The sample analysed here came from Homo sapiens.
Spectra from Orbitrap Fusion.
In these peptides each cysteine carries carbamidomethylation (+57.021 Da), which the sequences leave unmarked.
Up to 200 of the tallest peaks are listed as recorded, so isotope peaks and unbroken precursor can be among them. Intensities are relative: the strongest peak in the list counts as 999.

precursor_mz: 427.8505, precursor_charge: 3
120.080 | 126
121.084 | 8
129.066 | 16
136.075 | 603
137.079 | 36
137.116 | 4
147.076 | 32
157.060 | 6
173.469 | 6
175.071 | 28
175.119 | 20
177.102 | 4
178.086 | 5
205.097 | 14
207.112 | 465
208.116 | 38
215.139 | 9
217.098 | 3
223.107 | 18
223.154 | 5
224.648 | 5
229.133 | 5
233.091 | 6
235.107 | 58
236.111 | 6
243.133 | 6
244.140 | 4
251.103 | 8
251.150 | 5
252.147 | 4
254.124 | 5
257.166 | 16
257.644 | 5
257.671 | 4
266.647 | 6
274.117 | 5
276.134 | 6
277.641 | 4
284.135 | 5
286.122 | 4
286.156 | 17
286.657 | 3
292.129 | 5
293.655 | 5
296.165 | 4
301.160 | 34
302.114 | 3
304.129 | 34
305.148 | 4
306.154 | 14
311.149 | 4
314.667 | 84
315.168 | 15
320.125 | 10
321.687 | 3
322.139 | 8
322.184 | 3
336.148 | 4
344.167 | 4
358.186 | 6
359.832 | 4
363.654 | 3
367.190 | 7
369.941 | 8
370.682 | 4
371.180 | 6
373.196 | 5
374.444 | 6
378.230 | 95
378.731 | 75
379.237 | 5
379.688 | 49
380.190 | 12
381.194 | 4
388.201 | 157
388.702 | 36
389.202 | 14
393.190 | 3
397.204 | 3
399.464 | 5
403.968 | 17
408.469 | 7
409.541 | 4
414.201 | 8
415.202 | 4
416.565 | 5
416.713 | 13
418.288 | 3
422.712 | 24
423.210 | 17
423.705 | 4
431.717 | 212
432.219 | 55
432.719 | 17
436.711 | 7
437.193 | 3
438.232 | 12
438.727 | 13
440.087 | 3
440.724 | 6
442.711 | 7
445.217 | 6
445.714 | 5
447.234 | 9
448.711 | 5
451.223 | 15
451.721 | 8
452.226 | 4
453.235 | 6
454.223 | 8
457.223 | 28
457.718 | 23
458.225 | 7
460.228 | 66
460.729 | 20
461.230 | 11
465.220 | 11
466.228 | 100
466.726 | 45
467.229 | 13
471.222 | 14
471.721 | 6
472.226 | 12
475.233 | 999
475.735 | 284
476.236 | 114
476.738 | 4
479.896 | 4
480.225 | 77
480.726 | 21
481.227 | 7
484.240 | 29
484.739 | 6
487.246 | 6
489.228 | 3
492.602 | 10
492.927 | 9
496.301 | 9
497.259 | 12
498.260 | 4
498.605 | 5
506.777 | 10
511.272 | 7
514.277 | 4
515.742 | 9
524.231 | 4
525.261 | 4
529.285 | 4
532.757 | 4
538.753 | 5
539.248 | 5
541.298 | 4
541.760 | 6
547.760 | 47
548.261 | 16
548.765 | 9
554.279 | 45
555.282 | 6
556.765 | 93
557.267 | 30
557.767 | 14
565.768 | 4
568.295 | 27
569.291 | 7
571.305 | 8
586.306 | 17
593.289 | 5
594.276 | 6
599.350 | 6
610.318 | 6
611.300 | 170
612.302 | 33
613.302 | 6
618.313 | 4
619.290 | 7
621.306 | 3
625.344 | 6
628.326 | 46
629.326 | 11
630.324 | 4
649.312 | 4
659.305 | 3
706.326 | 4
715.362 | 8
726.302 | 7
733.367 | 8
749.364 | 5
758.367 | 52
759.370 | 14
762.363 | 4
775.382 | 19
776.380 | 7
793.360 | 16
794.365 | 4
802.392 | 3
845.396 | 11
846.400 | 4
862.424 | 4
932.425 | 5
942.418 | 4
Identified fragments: [(120.080, "immonium F"), (121.084, "immonium F+i"), (136.075, "immonium Y"), (137.079, "immonium Y+i"), (147.076, "SS-CO internal"), (157.060, "SS-H2O internal"), (175.071, "SS internal"), (175.119, "y1"), (177.102, "FG-CO internal"), (205.097, "FG internal"), (207.112, "a2"), (208.116, "a2+i"), (217.098, "b2-H2O"), (223.107, "YS-CO internal"), (229.133, "y4-H3PO4²⁺"), (233.091, "YS-H2O internal"), (235.107, "b2"), (236.111, "b2+i"), (244.140, "y2-H3PO4"), (251.103, "YS internal"), (257.644, "y5-H3PO4²⁺"), (274.117, "SFG-H2O internal"), (286.156, "y6-H3PO4²⁺"), (286.657, "y6-H3PO4²⁺+i"), (292.129, "SFG internal"), (301.160, "y3-H3PO4"), (304.129, "b3-H2O"), (314.667, "y7-H3PO4²⁺"), (315.168, "y7-H3PO4²⁺+i"), (322.139, "b3"), (363.654, "y7²⁺"), (388.201, "y8-H3PO4²⁺"), (388.702, "y8-H3PO4²⁺+i"), (389.202, "y8-H3PO4²⁺+2i"), (431.717, "y9-H3PO4²⁺"), (432.219, "y9-H3PO4²⁺+i"), (432.719, "y9-H3PO4²⁺+2i"), (437.193, "y8²⁺"), (475.233, "y10-H3PO4²⁺"), (475.735, "y10-H3PO4²⁺+i"), (476.236, "y10-H3PO4²⁺+2i"), (476.738, "y10-H3PO4²⁺+3i"), (514.277, "y5-H3PO4"), (524.231, "y10²⁺"), (556.765, "y11-H3PO4²⁺"), (557.267, "y11-H3PO4²⁺+i"), (557.767, "y11-H3PO4²⁺+2i"), (571.305, "y6-H3PO4"), (628.326, "y7-H3PO4"), (629.326, "y7-H3PO4+i"), (630.324, "y7-H3PO4+2i"), (726.302, "y7"), (775.382, "y8-H3PO4"), (776.380, "y8-H3PO4+i"), (862.424, "y9-H3PO4"), (942.418, "y9-H2O")]
Best candidate: AYSSFGGGRGS(ph)R (0.99)
Mods: phosphorylation on S11 | Formula: C50H77N18O20P | Share of listed intensity explained: 67% | Bonds covered: 5 of 11 | Organism: Homo sapiens | Order not fixed by the main ion series: A1-Y2, G6-S11